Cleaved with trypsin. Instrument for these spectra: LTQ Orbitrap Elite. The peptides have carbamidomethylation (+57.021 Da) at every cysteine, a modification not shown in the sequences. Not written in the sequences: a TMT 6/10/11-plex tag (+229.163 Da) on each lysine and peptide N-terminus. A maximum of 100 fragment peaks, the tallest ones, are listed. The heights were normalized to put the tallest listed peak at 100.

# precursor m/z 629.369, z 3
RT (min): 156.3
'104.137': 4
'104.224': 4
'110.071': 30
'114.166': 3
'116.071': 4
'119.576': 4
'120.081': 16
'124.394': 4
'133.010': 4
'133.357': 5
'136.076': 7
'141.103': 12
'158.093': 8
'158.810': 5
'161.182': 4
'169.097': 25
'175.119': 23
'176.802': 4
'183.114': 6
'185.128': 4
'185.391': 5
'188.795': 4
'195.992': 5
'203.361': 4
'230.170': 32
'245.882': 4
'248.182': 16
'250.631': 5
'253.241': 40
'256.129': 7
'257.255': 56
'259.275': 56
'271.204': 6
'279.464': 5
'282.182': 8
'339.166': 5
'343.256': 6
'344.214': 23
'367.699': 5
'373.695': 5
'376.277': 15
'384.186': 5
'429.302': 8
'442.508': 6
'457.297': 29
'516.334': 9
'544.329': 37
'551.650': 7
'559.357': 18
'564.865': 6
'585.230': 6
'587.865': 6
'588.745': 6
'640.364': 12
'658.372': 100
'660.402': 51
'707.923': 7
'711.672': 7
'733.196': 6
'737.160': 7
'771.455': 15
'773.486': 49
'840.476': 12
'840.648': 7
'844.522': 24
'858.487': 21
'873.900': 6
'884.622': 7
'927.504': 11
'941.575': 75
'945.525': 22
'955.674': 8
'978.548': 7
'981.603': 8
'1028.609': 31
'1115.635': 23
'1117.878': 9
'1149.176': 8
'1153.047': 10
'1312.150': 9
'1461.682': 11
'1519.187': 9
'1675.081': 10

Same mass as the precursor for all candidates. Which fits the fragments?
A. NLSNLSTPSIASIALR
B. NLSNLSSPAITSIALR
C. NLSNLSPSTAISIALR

NLSNLSSPAITSIALR, labeled B. Matched fragment ions of the b and y series: 10 for A, 15 for B and 11 for C.

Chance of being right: 99%
Labelled peaks: 658.372 [b4] | 941.575 [y9] | 660.402 [y6] | 773.486 [y7] | 544.329 [b3] | 230.170 [intact tag] | 1028.609 [y10] | 457.297 [b2] | 169.097 [int PA] | 844.522 [y8] | 175.119 [y1] | 344.214 [b1] | 1115.635 [y11] | 945.525 [b7] | 858.487 [b6] | 559.357 [y5] | 771.455 [b5] | 141.103 [int PA-CO] | 840.476 [b6-H2O] | 640.364 [b4-H2O] | 927.504 [b7-H2O] | 516.334 [a3] | 158.093 [y1-NH3] | 429.302 [a2] | 282.182 [int PAI] | 256.129 [int SPA] | 185.128 [int AI]